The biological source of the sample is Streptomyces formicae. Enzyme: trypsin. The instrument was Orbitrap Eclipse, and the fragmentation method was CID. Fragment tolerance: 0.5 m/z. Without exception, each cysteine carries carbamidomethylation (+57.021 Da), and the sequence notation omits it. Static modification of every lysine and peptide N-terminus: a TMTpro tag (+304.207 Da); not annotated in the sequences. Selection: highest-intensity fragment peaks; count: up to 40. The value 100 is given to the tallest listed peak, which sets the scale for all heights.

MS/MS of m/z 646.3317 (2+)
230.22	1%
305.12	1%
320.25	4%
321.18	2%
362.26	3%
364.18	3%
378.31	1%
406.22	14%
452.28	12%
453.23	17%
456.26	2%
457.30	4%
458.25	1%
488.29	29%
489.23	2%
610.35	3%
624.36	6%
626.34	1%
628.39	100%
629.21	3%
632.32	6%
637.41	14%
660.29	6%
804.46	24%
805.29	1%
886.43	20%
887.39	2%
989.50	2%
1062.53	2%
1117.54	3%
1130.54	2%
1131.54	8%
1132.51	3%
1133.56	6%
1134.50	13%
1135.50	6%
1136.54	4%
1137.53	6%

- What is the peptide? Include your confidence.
  TPEGDGQQR [0.99]

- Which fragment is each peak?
  a1 378.31 | b1 406.22 | y4 488.29 | y4 M+1 489.23 | b3 632.32 | prec-H2O^2+ 637.41 | y6 660.29 | b5 804.46 | b5 M+1 805.29 | y8 886.43 | y8 M+1 887.39 | b7 989.50 | b8 1117.54